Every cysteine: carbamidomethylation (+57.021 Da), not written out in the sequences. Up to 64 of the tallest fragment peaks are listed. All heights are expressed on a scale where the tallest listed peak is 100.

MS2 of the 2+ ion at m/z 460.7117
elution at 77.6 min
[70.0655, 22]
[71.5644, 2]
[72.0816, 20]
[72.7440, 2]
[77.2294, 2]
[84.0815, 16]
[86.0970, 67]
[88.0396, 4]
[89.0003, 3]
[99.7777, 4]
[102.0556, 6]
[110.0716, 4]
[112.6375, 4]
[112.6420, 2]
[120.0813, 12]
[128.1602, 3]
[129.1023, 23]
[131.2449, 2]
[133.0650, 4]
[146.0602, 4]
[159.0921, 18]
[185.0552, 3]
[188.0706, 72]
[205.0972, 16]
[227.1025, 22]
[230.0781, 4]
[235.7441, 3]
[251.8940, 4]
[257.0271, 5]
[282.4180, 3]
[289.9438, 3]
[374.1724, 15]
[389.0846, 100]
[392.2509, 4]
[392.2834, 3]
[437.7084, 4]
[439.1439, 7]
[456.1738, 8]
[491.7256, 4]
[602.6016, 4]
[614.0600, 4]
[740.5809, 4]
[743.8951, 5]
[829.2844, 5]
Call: DNPEFLW
Reliability: very likely, 90%
Competing matches: none
Modifications: none; Bond coverage: 3 of 6; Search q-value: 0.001; Protein: UPF0538 protein C2orf76 homolog (G4VH08); Residues: 118-124; Organism: Schistosoma mansoni; Precursor neutral mass: 919.409 Da; Order not fixed by the main ion series: D1-N2, P3-E4, F5-L6
What each peak is:
[70.0655, 22] "immonium P"
[71.5644, 2] "unknown"
[72.0816, 20] "unknown"
[72.7440, 2] "unknown"
[77.2294, 2] "unknown"
[84.0815, 16] "unknown"
[86.0970, 67] "immonium L/I"
[88.0396, 4] "a1"
[89.0003, 3] "unknown"
[99.7777, 4] "unknown"
[102.0556, 6] "immonium E"
[110.0716, 4] "unknown"
[112.6375, 4] "unknown"
[112.6420, 2] "unknown"
[120.0813, 12] "immonium F"
[128.1602, 3] "unknown"
[129.1023, 23] "unknown"
[131.2449, 2] "unknown"
[133.0650, 4] "unknown"
[146.0602, 4] "unknown"
[159.0921, 18] "immonium W"
[185.0552, 3] "unknown"
[188.0706, 72] "unknown"
[205.0972, 16] "y1"
[227.1025, 22] "unknown"
[230.0781, 4] "b2"
[235.7441, 3] "unknown"
[251.8940, 4] "unknown"
[257.0271, 5] "unknown"
[282.4180, 3] "unknown"
[289.9438, 3] "unknown"
[374.1724, 15] "int. PEF"
[389.0846, 100] "unknown"
[392.2509, 4] "unknown"
[392.2834, 3] "unknown"
[437.7084, 4] "unknown"
[439.1439, 7] "b4-NH3"
[456.1738, 8] "b4"
[491.7256, 4] "unknown"
[602.6016, 4] "unknown"
[614.0600, 4] "unknown"
[740.5809, 4] "unknown"
[743.8951, 5] "unknown"
[829.2844, 5] "unknown"

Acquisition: The biological material was derived from Schistosoma mansoni. Recorded for this sample: material: esophageal fragment; time: adult, 45 days after mouse infection. Enzymatic digestion was performed using trypsin.